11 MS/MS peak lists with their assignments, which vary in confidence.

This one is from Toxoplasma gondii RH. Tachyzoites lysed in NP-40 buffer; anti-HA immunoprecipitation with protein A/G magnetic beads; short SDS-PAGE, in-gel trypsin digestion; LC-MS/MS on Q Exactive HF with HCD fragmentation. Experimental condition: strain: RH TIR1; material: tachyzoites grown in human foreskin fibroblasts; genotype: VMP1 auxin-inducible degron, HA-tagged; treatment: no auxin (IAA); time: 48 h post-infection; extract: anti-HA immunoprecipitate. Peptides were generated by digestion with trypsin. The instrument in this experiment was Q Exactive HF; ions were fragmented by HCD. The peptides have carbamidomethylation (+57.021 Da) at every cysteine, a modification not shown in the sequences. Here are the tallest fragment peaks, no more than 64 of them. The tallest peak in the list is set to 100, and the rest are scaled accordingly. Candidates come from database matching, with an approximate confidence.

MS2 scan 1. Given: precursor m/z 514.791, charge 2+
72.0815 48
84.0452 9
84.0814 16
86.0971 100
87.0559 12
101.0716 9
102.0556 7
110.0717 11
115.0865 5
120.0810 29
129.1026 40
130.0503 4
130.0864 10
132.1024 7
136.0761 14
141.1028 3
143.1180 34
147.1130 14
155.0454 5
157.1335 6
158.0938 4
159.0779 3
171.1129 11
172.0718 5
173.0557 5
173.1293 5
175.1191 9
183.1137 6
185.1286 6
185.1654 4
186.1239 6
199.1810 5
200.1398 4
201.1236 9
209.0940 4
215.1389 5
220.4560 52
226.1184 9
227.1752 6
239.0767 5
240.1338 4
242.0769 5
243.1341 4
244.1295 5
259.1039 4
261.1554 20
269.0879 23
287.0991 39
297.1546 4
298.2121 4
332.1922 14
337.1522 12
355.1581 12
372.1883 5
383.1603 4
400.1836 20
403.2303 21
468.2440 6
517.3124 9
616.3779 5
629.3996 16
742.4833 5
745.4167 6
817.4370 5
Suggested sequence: (fo)-SGNLLLAANK - toss-up; else S(fo)GNLLLAANK - long shot
Localization is not certain.
Fragment assignments for the first candidate: 147.1130 y1+ +K; 261.1554 y2+ +N; 332.1922 y3+ +A; 403.2303 y4+ +A; 629.3996 y6+ +LL; 742.4833 y7+ +L; 173.0557 b2+ +(fo)-SG; 287.0991 b3+ +N; 400.1836 b4+ +L; 129.1026 y1-H2O+; 130.0864 y1-NH3+; 244.1295 y2-NH3+; 155.0454 b2-H2O+; 269.0879 b3-H2O+; 383.1603 b4-NH3+; 259.1039 a3+; 372.1883 a4+; 298.2121 internal-LLA; 84.0814 imm(K-NH3); 86.0971 imm(L/I); 87.0559 imm(N)

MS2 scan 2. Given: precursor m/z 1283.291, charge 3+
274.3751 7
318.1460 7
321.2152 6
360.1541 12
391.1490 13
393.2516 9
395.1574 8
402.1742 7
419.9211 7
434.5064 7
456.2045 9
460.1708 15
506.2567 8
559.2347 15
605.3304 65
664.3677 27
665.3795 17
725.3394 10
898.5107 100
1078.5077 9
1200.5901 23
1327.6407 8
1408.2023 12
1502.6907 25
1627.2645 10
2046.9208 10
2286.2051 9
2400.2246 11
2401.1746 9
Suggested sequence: MMQSVQAQEDVSLPSATSSGHGASFSGSLAPPVPDFVK selected as M+1 - toss-up
Fragment assignments: 393.2516 y3+ +FVK; 605.3304 y5+ +PD; 898.5107 y8+ +PPV; 2400.2246 y25+; 1200.5901 y25++; 391.1490 b3+ +MMQ; 1627.2645 y33-NH3++; 460.1708 b4-H2O+; 559.2347 b5-H2O+

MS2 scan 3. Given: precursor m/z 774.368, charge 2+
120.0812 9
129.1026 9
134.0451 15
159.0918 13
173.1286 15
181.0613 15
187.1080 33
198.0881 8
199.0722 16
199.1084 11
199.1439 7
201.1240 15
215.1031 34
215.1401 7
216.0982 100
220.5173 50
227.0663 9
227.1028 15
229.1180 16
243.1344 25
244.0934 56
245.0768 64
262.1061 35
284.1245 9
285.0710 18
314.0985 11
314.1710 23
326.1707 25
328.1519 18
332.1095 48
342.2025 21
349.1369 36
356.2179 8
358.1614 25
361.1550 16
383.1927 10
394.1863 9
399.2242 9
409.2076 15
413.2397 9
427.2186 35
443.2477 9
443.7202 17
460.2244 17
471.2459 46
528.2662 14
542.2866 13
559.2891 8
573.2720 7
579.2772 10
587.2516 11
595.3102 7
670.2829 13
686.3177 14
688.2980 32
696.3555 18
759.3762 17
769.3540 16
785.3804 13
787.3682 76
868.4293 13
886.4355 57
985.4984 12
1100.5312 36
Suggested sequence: TPEVTCVVVDVSQD - near certain
Fragment assignments: 134.0451 y1+ +D; 262.1061 y2+ +Q; 349.1369 y3+ +S; 199.1084 b2+ +TP; 328.1519 b3+ +E; 427.2186 b4+ +V; 528.2662 b5+ +T; 688.2980 b6+ +C; 787.3682 b7+ +V; 886.4355 b8+ +V; 985.4984 b9+ +V; 1100.5312 b10+ +D; 244.0934 y2-H2O+; 245.0768 y2-NH3+; 332.1095 y3-NH3+; 409.2076 b4-H2O+; 670.2829 b6-H2O+; 769.3540 b7-H2O+; 868.4293 b8-H2O+; 399.2242 a4+; 759.3762 a7+; 173.1286 internal-VT-CO; 187.1080 internal-VS; 198.0881 internal-SQ-H2O; 199.1439 internal-VV; 201.1240 internal-VT; 215.1031 internal-VD; 216.0982 internal-SQ; 227.1028 internal-PE; 229.1180 internal-EV; 314.1710 internal-VVD; 326.1707 internal-PEV; 361.1550 internal-VTC; 413.2397 internal-VVVD; 460.2244 internal-VTCV; 587.2516 internal-PEVTC; 686.3177 internal-PEVTCV

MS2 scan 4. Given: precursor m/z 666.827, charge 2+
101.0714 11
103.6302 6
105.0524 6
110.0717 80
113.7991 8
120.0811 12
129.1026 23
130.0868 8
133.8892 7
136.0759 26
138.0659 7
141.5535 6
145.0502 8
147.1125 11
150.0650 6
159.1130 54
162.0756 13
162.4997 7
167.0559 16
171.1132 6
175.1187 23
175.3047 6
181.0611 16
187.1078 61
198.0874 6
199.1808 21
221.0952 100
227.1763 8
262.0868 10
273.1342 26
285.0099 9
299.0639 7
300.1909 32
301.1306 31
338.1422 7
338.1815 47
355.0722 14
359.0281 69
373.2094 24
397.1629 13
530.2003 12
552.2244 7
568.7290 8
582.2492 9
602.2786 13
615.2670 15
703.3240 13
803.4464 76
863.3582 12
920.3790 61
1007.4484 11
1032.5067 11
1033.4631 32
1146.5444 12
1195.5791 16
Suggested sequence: SVIIGCTGGS(fo)PEK - very likely
Fragment assignments: 147.1125 y1+ +K; 373.2094 y3+ +PE; 602.2786 y6+ +GGS(fo); 703.3240 y7+ +T; 863.3582 y8+ +C; 920.3790 y9+ +G; 1033.4631 y10+ +I; 1146.5444 y11+ +I; 187.1078 b2+ +SV; 300.1909 b3+ +I; 129.1026 y1-H2O+; 130.0868 y1-NH3+; 159.1130 a2+

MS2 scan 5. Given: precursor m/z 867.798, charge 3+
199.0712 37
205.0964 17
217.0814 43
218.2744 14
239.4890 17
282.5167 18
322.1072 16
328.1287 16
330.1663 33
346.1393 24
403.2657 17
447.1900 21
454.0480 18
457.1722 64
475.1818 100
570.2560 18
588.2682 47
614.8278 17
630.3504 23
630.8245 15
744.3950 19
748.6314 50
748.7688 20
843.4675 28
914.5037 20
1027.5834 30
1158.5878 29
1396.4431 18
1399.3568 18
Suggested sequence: SGTSMAAPALSGIVALM(ox)LAVNPGLSTR - toss-up; else SGTSM(ox)AAPALSGIVALMLAVNPGLSTR - long shot
Localization is not certain.
Fragment assignments for the first candidate: 630.3504 y6+; 744.3950 y7+ +N; 843.4675 y8+ +V; 914.5037 y9+ +A; 1027.5834 y10+ +L

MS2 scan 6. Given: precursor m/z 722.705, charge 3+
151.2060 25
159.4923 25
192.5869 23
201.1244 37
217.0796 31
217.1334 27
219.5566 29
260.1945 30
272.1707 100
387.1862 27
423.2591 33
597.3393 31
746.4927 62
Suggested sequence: TQ(deam)RAQTPERRPADDASLPR - long shot; else TQRAQ(deam)TPERRPADDASLPR - long shot
Fragment assignments for the first candidate: 272.1707 y2+ +PR; 387.1862 y7++

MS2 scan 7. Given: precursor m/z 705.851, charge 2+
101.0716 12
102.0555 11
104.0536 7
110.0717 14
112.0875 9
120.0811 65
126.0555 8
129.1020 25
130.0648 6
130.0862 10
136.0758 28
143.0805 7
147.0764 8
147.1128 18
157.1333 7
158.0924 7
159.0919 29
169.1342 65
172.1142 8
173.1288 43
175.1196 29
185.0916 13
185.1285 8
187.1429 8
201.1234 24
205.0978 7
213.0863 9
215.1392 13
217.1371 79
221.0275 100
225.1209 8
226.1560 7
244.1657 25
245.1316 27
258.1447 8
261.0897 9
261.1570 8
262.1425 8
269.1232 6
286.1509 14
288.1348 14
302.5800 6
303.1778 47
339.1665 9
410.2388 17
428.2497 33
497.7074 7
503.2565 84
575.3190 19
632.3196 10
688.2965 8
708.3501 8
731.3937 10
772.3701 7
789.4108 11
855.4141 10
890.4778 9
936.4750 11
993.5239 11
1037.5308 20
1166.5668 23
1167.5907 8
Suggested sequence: IMETFS(fo)VFPSPK - very likely
Fragment assignments: 147.1128 y1+ +K; 244.1657 y2+ +P; 428.2497 y4+ +PS; 575.3190 y5+ +F; 789.4108 y7+ +S(fo)V; 936.4750 y8+ +F; 1037.5308 y9+ +T; 1166.5668 y10+ +E; 245.1316 b2+ +IM; 129.1020 y1-H2O+; 130.0862 y1-NH3+; 226.1560 y2-H2O+; 410.2388 y4-H2O+; 217.1371 a2+; 102.0555 imm(E); 104.0536 imm(M); 120.0811 imm(F)

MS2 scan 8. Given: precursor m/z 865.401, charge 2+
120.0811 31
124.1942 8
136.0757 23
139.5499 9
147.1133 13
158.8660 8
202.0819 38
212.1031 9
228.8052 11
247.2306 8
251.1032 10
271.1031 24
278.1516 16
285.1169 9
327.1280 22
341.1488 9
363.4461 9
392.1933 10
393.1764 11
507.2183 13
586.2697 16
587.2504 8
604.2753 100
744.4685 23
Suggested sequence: NSSYFVEWIPNN(deam)MK - likely; else NSSYFVEWIPN(deam)NMK - long shot
Localization is not certain.
Fragment assignments for the first candidate: 147.1133 y1+ +K; 278.1516 y2+ +M; 393.1764 y3+ +N(deam); 507.2183 y4+ +N; 604.2753 y5+ +P; 202.0819 b2+ +NS; 587.2504 y5-NH3+; 271.1031 b3-H2O+; 212.1031 internal-PN; 251.1032 internal-SY; 327.1280 internal-PNN(deam); 120.0811 imm(F); 136.0757 imm(Y)

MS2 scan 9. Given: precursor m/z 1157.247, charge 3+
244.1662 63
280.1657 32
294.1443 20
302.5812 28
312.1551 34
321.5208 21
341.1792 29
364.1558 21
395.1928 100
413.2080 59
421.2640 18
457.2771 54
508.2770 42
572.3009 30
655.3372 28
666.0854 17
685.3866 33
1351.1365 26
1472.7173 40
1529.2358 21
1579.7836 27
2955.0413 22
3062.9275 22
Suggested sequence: DPVTISYSWQAAHSTFTGHAAN(deam)SQLILDVNPK - long shot; else DPVTISYSWQAAHSTFTGHAANSQ(deam)LILDVNPK - long shot; else DPVTISYSWQ(deam)AAHSTFTGHAANSQLILDVNPK - long shot
Fragment assignments for the first candidate: 244.1662 y2+ +PK; 457.2771 y4+ +VN; 572.3009 y5+ +D; 685.3866 y6+ +L; 1472.7173 y27++; 1529.2358 y28++ +I; 1579.7836 y29++ +T; 312.1551 b3+ +DPV; 413.2080 b4+ +T; 341.1792 y3-NH3+; 294.1443 b3-H2O+; 395.1928 b4-H2O+; 508.2770 b5-H2O+

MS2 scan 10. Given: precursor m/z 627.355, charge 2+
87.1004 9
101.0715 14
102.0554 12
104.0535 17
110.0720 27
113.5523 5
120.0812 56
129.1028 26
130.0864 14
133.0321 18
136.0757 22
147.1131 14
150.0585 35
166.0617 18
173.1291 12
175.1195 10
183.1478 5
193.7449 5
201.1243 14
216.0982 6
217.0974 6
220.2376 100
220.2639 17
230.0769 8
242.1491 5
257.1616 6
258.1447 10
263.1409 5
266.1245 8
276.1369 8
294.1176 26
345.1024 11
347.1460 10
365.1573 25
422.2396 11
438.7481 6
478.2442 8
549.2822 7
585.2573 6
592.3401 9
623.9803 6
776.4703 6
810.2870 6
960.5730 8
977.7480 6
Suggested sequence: (fo)-HQALAIGLFQK - very likely
Fragment assignments: 147.1131 y1+ +K; 422.2396 y3+ +FQ; 592.3401 y5+ +GL; 776.4703 y7+ +AI; 960.5730 y9+ +AL; 166.0617 b1+ +(fo)-H; 294.1176 b2+ +Q; 365.1573 b3+ +A; 478.2442 b4+ +L; 549.2822 b5+ +A; 129.1028 y1-H2O+; 130.0864 y1-NH3+; 257.1616 y2-H2O+; 258.1447 y2-NH3+; 347.1460 b3-H2O+; 266.1245 a2+; 242.1491 internal-AIG; 101.0715 imm(Q); 110.0720 imm(H); 120.0812 imm(F)

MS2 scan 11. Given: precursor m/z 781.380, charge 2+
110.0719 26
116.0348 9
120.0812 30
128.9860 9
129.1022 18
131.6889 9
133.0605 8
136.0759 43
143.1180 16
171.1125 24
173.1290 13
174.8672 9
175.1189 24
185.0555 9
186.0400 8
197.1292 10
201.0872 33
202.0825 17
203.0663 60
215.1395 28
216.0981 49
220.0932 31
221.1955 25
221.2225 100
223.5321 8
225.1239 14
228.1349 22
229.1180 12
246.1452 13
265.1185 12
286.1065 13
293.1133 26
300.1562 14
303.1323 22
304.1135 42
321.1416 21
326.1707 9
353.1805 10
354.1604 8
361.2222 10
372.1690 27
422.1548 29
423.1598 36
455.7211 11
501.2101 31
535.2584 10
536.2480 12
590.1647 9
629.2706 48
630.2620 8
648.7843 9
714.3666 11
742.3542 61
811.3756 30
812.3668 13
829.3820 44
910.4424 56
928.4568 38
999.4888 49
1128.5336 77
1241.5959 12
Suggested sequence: AYHEQLSVAEITNS - near certain
Fragment assignments: 220.0932 y2+ +NS; 321.1416 y3+ +T; 372.1690 b3+ +AYH; 501.2101 b4+ +E; 629.2706 b5+ +Q; 742.3542 b6+ +L; 829.3820 b7+ +S; 928.4568 b8+ +V; 999.4888 b9+ +A; 1128.5336 b10+ +E; 202.0825 y2-H2O+; 203.0663 y2-NH3+; 303.1323 y3-H2O+; 304.1135 y3-NH3+; 354.1604 b3-H2O+; 811.3756 b7-H2O+; 812.3668 b7-NH3+; 910.4424 b8-H2O+; 455.7211 b8-H2O++; 143.1180 internal-VA-CO; 171.1125 internal-VA; 197.1292 internal-IT-H2O; 201.0872 internal-AE; 215.1395 internal-IT; 216.0981 internal-TN; 300.1562 internal-VAE; 110.0719 imm(H); 136.0759 imm(Y)